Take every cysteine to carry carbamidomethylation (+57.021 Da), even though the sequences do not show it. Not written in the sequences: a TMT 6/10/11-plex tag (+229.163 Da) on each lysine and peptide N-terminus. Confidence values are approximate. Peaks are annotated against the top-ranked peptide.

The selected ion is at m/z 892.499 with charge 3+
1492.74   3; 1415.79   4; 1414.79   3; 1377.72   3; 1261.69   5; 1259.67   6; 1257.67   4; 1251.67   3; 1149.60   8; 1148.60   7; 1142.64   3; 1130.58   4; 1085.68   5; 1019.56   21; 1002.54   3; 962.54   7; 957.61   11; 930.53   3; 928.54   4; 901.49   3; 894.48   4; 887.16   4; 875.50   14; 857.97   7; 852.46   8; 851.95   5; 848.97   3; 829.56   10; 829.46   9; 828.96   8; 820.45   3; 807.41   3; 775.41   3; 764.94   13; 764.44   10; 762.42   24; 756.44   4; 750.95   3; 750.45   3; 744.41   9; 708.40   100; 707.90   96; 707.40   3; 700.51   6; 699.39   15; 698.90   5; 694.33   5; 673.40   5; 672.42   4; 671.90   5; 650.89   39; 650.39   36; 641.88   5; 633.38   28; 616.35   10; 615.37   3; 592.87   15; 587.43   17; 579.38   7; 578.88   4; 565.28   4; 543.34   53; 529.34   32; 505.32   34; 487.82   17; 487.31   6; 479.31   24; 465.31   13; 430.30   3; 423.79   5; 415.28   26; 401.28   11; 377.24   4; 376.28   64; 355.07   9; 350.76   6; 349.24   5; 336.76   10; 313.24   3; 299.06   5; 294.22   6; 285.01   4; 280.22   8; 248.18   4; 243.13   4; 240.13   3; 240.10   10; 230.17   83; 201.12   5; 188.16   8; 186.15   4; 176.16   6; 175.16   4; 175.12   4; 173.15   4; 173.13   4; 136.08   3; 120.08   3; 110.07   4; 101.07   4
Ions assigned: y1 +K (376.28); y2 +E (505.32); y3 +Q (633.38); y4 +E (762.42); y5 +L (875.50); y6 +S (962.54); y7 +G (1019.56); y8 +E (1148.60); y9 +L (1261.69); b1 +K (587.43); b1^2 (294.22); b2 +L (700.51); b2^2 (350.76); b3 +E (829.56); b3^2 (415.28); b4 +Q (957.61); b4^2 (479.31); b5 +Q (1085.68); b5^2 (543.34); b6^2 +V (592.87); b7^2 +D (650.39); b8 +D (1414.79); b8^2 (707.90); b9^2 +L (764.44); b10^2 +E (828.96); y2-18 (487.31); y3-18 (615.37); y3-17 (616.35); y4-18 (744.41); y7-17 (1002.54); y8-18 (1130.58); b7-17^2 (641.88); b8-18^2 (698.90); b8-17^2 (699.39); b10-17^2 (820.45); b11-17^2 (848.97); internal SL-28 (173.13); internal SL (201.12); internal LE (243.13); imm. Q (101.07); intact tag (230.17); b7^2 13C (650.89); b8^2 13C (708.40); b9^2 13C (764.94); b10^2 13C (829.46); y8 13C (1149.60); b8 13C (1415.79)
Peptide matches:
1. KLEQQVDDLEGSLEQEK - 0.99
Theoretical neutral mass: 2674.4634 Da
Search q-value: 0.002
Neutral mass: 2674.475 Da
Termini: one end was not made by the enzyme
Order not shown by the fragments: none

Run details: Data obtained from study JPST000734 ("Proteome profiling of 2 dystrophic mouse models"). Organism: Mus musculus. Conditions of this sample: strain: C57BL/6 background; material: tibialis anterior muscle; health: mixed: healthy and Duchenne muscular dystrophy models; time: 16 weeks of age; multiplexed genotypes: wild type, mdx, mdx52 (3 mice each); fraction: IEF fraction 28. The peptides result from digestion with trypsin. The instrument in this experiment was Q Exactive; ions were fragmented by HCD.